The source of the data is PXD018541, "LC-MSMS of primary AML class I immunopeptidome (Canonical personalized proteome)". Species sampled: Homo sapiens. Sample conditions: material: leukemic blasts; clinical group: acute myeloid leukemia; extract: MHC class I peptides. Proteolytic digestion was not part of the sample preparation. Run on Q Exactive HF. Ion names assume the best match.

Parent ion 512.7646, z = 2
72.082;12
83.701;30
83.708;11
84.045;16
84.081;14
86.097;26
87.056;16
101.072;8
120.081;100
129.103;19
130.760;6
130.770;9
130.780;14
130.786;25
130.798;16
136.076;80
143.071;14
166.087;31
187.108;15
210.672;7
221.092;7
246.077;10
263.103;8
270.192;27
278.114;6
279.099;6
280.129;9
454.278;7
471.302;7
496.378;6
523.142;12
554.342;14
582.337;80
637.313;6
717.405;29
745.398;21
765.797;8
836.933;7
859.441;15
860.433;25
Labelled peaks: 166.087: y(1) +F | 280.129: y(2) +N | 270.192: b(2) +RL | 454.278: b(4) +PS | 582.337: b(5) +Q | 745.398: b(6) +Y | 859.441: b(7) +N | 263.103: y(2)-NH3 | 554.342: a(5) | 717.405: a(6) | 278.114: int. YN | 84.045: imm Q-NH3 | 86.097: imm L/I | 87.056: imm N | 101.072: imm Q | 120.081: imm F | 136.076: imm Y
Hits:
1. RLPSQYNF (prob. 99%)
Modified residues: none; Calculated monoisotopic mass: 1023.5138 Da; Backbone bonds with an ion: 5 of 7; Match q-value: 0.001; Protein's organism: Homo sapiens